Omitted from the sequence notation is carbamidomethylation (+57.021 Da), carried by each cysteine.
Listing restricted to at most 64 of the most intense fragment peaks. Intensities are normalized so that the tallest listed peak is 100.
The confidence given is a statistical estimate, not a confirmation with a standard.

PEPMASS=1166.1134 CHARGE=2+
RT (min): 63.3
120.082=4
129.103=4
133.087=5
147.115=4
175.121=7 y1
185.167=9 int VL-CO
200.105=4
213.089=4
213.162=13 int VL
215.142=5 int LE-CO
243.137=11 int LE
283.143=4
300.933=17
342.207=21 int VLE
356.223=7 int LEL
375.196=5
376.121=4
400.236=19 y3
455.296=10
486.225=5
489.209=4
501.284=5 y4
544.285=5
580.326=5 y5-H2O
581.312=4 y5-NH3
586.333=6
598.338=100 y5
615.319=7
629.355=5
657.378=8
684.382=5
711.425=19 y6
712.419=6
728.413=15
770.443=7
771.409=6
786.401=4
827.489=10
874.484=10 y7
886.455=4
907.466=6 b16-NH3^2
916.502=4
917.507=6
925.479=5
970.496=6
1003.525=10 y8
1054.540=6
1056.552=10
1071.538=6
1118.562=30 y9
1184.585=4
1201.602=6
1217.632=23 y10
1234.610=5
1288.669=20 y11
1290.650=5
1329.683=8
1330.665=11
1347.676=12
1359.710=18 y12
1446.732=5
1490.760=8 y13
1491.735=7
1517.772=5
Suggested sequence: EEKVLELMAAVDEYIPTPQR (99%)
PTMs: none | Molecular formula: C103H167N25O34S | Monoisotopic mass: 2330.1828 Da | Precursor mass error: +12.6 ppm | Matched intensity: 56% | Bonds covered: 12 of 19 | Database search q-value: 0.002 | Cleavage: one end was not made by the enzyme | Order not shown by the fragments: E1-L7, P18-Q19

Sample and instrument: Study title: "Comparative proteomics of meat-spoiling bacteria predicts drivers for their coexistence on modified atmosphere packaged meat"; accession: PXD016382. Experimental condition: material: bacterial cells; medium: meat simulation medium; time: exponential growth phase. The digestion used trypsin. The instrument in this experiment was Q Exactive HF-X; ions were fragmented by HCD.